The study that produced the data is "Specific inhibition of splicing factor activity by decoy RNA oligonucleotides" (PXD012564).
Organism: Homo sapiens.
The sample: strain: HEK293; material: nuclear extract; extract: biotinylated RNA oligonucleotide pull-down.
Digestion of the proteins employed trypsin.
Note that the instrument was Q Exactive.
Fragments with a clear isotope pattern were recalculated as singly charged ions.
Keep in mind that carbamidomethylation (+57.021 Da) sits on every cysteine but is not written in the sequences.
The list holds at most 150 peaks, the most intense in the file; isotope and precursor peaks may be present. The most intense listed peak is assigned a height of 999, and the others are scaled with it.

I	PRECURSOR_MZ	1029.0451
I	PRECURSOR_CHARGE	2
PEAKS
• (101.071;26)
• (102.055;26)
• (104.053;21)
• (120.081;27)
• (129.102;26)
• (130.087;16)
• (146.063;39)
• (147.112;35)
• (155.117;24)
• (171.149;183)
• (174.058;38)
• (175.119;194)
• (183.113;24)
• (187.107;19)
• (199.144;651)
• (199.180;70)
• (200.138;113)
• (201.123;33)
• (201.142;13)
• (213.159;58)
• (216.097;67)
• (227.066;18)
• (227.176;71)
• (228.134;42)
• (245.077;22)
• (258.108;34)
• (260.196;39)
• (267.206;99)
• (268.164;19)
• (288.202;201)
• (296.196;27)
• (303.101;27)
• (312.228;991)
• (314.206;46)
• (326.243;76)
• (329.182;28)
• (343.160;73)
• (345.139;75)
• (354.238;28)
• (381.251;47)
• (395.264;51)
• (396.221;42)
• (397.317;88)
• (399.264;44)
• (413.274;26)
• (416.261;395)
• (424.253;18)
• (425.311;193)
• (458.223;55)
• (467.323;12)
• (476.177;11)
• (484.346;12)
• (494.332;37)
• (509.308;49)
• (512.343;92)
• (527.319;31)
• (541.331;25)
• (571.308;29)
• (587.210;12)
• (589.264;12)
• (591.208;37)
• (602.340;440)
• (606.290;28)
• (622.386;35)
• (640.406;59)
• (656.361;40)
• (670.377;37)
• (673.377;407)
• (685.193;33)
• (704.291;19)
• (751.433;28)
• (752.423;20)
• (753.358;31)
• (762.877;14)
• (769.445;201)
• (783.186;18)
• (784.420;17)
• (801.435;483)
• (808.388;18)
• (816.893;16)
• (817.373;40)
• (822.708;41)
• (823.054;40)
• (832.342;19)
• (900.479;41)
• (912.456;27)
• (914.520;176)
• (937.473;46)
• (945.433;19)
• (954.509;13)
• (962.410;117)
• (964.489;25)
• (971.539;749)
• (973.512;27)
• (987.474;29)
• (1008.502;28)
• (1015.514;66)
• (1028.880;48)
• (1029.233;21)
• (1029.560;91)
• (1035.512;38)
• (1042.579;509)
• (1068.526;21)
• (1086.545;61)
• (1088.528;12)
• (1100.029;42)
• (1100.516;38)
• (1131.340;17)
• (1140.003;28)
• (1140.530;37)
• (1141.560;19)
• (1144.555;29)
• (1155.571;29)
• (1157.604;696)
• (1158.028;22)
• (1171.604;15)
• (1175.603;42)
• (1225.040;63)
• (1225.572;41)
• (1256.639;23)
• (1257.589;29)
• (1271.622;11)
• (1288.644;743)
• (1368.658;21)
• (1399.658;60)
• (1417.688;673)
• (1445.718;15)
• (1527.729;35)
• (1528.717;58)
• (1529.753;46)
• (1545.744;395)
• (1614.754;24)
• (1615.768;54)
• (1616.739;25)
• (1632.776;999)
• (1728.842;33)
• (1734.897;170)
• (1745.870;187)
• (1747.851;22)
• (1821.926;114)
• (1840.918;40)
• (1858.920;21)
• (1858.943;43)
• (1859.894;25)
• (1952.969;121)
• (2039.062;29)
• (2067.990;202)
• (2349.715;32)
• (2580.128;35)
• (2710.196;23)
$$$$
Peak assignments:
175.12	y1 +R
288.20	y2 +L
416.26	y3 +Q
602.34	y4 +W
673.38	y5 +A
801.44	y6 +Q
914.52	y7 +L
971.54	y8 +G
1042.58	y9 +A
1157.60	y10 +D
1288.64	y11 +M
1417.69	y12 +E
1545.74	y13 +Q
1632.78	y14 +S
816.89	y14(2+)
1745.87	y15 +L
1858.94	y16 +L
199.14	b2 +VV
312.23	b3 +L
425.31	b4 +L
512.34	b5 +S
640.41	b6 +Q
769.45	b7 +E
900.48	b8 +M
1015.51	b9 +D
1086.55	b10 +A
954.51	y8-17
1271.62	y11-17
1527.73	y13-18
1528.72	y13-17
1614.75	y14-18
1728.84	y15-17
494.33	b5-18
622.39	b6-18
751.43	b7-18
752.42	b7-17
171.15	a2
397.32	a4
484.35	a5
183.11	LS-18 internal
199.18	LL-28 internal
201.12	LS internal
213.16	VL internal
216.10	SQ internal
227.18	LL internal
258.11	QE internal
296.20	LLS-18 internal
314.21	LLS internal
326.24	VLL internal
329.18	LSQ internal
345.14	SQE internal
413.27	VLLS internal
458.22	LSQE internal
476.18	SQEM internal
101.07	immonium Q
102.06	immonium E
104.05	immonium M
Sequence: VVLLSQEMDAGLQAWQLR (99%)
PTMs: none
Formula: C91H149N25O27S
Intensity explained: 75%
Measured neutral mass: 2056.076 Da
Residues the ladder does not order: none